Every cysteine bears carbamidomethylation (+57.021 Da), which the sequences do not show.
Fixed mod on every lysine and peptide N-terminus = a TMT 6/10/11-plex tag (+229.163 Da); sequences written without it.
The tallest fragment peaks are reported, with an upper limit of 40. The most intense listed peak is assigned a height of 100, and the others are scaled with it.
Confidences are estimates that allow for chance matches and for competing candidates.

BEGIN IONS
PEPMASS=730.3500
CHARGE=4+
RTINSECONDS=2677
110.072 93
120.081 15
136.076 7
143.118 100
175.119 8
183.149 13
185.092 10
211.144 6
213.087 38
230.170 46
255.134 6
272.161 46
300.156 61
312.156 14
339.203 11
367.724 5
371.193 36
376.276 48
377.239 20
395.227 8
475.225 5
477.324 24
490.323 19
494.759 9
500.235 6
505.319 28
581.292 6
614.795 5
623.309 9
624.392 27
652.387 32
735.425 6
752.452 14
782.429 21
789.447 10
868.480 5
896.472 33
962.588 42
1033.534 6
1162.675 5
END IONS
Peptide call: FIYENHPDVFSDSSM[Oxidation]DHFQ[Deamidated]K
Est. probability: 0.98
Elemental formula: C126[13C]8H190N28[15N]2O41S
Error: +2.5 ppm
Explained intensity: 46%
Backbone bonds with an ion: 10 of 19
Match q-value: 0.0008
From protein: Myozenin-1 (Myoz1, Q9JK37)
Residues: 70-89
Taxon: Mus musculus
Measured neutral mass: 2917.371 Da
Order not shown by the fragments: Y3-E4, P7-D8, V9-D16
Labelled peaks: 376.276 (y1) | 505.319 (y2) | 652.387 (y3) | 789.447 (y4) | 395.227 (y4++) | 377.239 (b1) | 490.323 (b2) | 782.429 (b4) | 896.472 (b5) | 1033.534 (b6) | 623.309 (b8++) | 614.795 (b8-NH3++) | 868.480 (a5) | 312.156 (internal PDV) | 110.072 (imm H) | 120.081 (imm F) | 136.076 (imm Y) | 230.170 (tag ion)

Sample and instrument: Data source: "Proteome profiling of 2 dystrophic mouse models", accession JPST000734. organism=Mus musculus. Sample conditions: strain: C57BL/6 background; material: tibialis anterior muscle; health: mixed: healthy and Duchenne muscular dystrophy models; multiplexed genotypes: wild type, mdx, mdx52 (3 mice each); fraction: IEF fraction 39. enzyme=trypsin. Fragmentation by HCD; spectra measured on Q Exactive.